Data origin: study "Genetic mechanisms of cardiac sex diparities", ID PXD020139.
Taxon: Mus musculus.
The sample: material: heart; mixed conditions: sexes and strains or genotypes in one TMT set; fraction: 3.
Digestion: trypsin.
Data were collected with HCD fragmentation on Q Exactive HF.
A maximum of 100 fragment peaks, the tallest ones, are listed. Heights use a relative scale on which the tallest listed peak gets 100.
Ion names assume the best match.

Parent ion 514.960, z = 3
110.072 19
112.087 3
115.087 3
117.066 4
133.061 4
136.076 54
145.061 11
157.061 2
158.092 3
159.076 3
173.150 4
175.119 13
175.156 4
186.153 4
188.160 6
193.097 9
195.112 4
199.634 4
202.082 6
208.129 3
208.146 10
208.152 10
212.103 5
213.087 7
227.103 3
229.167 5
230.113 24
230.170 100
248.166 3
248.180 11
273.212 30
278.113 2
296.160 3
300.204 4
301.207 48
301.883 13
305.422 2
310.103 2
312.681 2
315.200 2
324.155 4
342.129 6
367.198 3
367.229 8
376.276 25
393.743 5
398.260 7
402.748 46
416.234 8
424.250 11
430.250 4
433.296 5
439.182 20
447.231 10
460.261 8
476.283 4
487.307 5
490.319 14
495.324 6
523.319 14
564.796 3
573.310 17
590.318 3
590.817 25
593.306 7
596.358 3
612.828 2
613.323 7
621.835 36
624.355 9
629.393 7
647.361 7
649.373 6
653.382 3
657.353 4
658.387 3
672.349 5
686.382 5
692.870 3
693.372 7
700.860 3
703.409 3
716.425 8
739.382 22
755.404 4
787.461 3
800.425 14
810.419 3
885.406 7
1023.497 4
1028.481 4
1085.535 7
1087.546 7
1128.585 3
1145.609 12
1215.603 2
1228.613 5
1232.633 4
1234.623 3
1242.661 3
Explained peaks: 376.276 = y1; 367.229 = y4 2+; 402.748 = y5 2+; 460.261 = y6 2+; 1145.609 = y8; 573.310 = y8 2+; 1242.661 = y9; 621.835 = y9 2+; 301.207 = b1; 398.260 = b2; 624.355 = b4; 739.382 = b5; 810.419 = b6; 629.393 = y3-NH3; 315.200 = y3-NH3 2+; 716.425 = y4-NH3; 787.461 = y5-NH3; 393.743 = y5-H2O 2+; 1128.585 = y8-NH3; 564.796 = y8-NH3 2+; 612.828 = y9-H2O 2+; 613.323 = y9-NH3 2+; 273.212 = a1; 596.358 = a4; 324.155 = internal PPE; 342.129 = internal PED; 439.182 = internal PPED; 112.087 = Imm-R-NH3; 230.170 = whole tag
Possible peptides:
1) (+229.16)-APPEDASNRK(+229.16) 0.98
Mods: a TMT 6/10/11-plex tag on the N-terminus and a TMT 6/10/11-plex tag on K10
Monoisotopic mass: 1541.8567 Da
Intensity explained: 48%
Bonds covered: 6 of 9
Species: Mus musculus
Residues the ladder does not order: P3-E4, S7-R9